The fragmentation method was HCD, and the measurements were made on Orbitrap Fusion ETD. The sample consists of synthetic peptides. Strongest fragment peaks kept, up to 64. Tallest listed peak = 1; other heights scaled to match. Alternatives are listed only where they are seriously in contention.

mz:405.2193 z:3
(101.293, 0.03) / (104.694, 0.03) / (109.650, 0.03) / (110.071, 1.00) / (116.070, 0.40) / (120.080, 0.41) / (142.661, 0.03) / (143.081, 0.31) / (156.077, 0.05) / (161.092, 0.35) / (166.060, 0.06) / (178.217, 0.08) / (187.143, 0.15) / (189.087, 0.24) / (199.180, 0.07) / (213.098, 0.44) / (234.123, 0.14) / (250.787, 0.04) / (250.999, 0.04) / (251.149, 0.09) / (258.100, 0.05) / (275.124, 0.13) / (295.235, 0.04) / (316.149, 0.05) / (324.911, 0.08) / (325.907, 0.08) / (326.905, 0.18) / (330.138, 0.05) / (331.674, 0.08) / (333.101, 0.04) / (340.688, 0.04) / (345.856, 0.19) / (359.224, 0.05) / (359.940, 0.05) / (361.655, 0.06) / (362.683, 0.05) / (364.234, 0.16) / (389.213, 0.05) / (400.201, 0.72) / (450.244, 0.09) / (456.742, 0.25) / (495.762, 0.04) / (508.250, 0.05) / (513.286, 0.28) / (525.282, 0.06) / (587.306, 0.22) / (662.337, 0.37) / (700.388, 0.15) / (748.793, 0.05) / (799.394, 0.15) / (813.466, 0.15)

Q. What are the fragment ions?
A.
immonium H	110.07
a2	161.09
b2	189.09
y2	213.10
internal-IH	251.15
internal-HH	275.12
y6++	331.67
internal-LIH	364.23
y7++	400.20
internal-HQAI	450.24
y8++	456.74
y5-NH3	508.25
y9++	513.29
y5	525.28
y6	662.34
y7	799.39

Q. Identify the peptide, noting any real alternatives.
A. {"STLIHHQAIHG": "99%"}